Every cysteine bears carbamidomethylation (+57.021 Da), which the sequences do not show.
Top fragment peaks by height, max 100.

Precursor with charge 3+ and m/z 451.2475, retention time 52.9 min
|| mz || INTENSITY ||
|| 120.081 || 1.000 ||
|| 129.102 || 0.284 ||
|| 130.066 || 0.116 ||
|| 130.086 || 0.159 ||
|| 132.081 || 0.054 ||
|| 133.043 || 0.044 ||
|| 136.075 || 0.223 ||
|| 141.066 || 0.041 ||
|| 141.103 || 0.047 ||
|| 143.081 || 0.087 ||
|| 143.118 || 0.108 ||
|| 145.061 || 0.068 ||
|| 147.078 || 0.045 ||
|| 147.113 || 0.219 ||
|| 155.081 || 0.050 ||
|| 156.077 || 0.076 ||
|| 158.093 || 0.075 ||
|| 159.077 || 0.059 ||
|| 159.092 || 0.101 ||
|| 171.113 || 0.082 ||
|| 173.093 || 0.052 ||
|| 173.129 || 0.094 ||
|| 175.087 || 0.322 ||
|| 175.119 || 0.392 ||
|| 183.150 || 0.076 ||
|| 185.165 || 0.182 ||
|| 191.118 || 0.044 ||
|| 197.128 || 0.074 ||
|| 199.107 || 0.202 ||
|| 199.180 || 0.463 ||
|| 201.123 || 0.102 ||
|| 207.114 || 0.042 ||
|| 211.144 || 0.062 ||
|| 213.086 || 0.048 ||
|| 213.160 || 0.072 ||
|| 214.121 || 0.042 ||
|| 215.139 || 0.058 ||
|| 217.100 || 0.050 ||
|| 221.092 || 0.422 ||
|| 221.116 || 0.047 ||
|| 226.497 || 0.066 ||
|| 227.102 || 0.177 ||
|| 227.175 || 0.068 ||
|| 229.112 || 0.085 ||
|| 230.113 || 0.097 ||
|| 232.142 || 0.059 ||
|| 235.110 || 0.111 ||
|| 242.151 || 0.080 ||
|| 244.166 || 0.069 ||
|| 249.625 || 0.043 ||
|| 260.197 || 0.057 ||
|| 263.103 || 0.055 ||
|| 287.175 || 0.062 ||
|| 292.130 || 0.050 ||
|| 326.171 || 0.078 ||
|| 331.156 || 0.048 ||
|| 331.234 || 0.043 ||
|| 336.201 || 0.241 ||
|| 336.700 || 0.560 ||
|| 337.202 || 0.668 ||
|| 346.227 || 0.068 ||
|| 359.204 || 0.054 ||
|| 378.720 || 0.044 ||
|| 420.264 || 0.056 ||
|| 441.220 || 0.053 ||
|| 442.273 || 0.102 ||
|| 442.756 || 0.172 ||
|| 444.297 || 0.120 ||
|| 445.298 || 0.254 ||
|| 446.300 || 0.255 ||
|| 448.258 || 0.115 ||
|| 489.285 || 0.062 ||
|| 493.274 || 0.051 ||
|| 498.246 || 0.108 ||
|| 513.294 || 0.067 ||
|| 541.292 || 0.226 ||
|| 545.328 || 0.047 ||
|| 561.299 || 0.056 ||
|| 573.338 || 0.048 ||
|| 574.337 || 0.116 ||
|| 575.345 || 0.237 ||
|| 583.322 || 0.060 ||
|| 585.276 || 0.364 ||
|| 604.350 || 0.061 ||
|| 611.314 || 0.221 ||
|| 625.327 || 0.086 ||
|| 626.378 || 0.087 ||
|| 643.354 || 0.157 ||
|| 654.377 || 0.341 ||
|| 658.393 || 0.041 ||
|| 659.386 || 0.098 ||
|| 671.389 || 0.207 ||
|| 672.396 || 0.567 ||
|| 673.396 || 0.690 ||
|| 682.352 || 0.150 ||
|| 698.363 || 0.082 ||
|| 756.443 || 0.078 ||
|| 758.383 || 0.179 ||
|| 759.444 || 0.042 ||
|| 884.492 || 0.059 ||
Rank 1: unidentified
Neutral mass: 1350.721 Da

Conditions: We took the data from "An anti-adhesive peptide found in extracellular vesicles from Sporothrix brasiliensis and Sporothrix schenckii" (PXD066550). Source organism: Sporothrix sp. Extracellular vesicles were isolated from two sporotrichosis agents, Sporothrix brasiliensis and Sporothrix schenckii, grown on solid medium, and their protein cargo was characterised by label-free proteomics to find shared and species-specific components. Three biological replicates per species were run, mostly in technical duplicate. Protease used: trypsin. Precursors were fragmented using HCD; instrument: Orbitrap Exploris 480.